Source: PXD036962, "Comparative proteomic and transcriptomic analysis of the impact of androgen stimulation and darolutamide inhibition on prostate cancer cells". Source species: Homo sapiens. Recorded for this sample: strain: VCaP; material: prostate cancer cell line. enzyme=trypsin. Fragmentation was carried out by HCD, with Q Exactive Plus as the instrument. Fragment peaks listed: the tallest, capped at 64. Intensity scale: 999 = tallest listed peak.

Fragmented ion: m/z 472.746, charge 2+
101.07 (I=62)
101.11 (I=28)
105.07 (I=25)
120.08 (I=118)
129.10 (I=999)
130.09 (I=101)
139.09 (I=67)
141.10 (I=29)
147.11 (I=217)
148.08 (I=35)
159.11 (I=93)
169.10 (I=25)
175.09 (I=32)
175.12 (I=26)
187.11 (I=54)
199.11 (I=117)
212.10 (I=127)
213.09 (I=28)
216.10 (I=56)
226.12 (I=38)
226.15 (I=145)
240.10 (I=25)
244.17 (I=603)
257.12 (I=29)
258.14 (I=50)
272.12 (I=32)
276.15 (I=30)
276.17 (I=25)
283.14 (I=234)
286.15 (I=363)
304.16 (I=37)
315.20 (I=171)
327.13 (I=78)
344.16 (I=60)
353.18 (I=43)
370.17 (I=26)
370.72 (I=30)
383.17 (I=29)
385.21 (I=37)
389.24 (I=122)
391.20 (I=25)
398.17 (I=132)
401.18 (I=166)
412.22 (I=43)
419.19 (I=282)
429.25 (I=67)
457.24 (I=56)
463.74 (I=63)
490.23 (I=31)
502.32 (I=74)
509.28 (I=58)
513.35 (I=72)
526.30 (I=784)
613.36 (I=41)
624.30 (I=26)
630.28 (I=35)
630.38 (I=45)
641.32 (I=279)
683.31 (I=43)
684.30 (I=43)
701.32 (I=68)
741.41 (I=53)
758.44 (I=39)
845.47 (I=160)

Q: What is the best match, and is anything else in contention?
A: {"(fo)-FKDPNAPK": "90%"}

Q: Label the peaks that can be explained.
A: 147.11 is y1 +K, 244.17 is y2 +P, 315.20 is y3 +A, 429.25 is y4 +N, 526.30 is y5 +P, 641.32 is y6 +D, 385.21 is y7(2+) +K, 304.16 is b2 +(fo)-FK, 419.19 is b3 +D, 630.28 is b5 +PN, 701.32 is b6 +A, 129.10 is y1-H2O, 130.09 is y1-NH3, 226.15 is y2-H2O, 412.22 is y4-NH3, 624.30 is y6-NH3, 286.15 is b2-H2O, 401.18 is b3-H2O, 683.31 is b6-H2O, 684.30 is b6-NH3, 148.08 is a1, 276.17 is a2, 463.74 is p-H2O(2+), 141.10 is int. AP-CO, 169.10 is int. AP, 212.10 is int. PN, 213.09 is int. DP, 283.14 is int. PNA, 327.13 is int. DPN, 398.17 is int. DPNA, 101.11 is immonium K, 120.08 is immonium F

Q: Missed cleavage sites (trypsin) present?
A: Missed cleavage count: 1; located after K2.

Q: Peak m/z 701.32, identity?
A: Identity of m/z 701.32: b6 - the first 6 residues (FKDPNA), charge 1+.

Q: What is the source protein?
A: High mobility group protein B1 (HMGB1, P09429), residues 89 to 96 (not unique: other genes encoding it, 2).

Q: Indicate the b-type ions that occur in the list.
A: b2, b3, b5 and b6.